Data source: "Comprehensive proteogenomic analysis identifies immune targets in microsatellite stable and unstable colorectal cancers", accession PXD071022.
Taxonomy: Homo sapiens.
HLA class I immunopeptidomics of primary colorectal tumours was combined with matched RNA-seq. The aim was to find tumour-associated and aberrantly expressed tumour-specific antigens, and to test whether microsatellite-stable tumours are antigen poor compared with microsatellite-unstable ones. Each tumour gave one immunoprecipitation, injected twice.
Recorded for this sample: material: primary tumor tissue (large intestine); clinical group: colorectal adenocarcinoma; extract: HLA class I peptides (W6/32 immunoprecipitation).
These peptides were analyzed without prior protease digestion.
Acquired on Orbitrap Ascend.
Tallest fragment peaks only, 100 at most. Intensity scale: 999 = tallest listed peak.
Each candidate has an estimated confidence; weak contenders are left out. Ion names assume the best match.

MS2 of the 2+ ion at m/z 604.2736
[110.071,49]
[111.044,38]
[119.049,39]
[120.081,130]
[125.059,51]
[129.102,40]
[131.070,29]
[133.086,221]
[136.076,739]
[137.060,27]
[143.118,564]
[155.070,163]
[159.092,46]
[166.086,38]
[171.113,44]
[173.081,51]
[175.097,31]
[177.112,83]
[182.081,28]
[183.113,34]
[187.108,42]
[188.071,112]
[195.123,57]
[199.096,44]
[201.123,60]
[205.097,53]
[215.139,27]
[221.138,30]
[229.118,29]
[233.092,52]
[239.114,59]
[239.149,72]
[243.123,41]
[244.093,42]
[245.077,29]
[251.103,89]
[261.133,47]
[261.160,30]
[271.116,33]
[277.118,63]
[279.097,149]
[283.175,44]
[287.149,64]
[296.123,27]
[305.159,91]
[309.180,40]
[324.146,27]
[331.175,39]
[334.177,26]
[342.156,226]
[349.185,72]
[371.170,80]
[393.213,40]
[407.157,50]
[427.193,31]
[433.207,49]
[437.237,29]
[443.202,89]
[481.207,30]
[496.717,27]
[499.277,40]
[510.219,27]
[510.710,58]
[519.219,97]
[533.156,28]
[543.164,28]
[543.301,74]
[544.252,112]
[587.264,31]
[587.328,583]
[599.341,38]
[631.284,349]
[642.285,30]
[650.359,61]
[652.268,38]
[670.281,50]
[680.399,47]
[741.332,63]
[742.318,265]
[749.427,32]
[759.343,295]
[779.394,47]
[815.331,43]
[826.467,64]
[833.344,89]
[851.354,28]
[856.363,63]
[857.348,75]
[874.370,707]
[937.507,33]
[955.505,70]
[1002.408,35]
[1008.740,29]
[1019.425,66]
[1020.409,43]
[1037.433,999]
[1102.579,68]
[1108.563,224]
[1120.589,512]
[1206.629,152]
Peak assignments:
110.071 → imm H
136.076 → imm Y
143.118 → a2
159.092 → imm W
171.113 → b2
205.097 → y1
239.114 → int TH
244.093 → int DQ
251.103 → int YD-CO
279.097 → int YD
324.146 → y2-H2O
334.177 → b3
342.156 → y2
371.170 → y6-H2O++
407.157 → int YDQ
427.193 → int STTH
443.202 → y3
510.219 → y8-H2O++
510.710 → y8-NH3++
519.219 → y8++
544.252 → y4
631.284 → y5
741.332 → y6-H2O
742.318 → y6-NH3
759.343 → y6
856.363 → y7-H2O
857.348 → y7-NH3
874.370 → y7
1019.425 → y8-H2O
1020.409 → y8-NH3
1037.433 → y8
Rank 1: GIYDQSTTHW (confidence 99%)
Modified residues: none | Backbone bonds with an ion: 8 of 9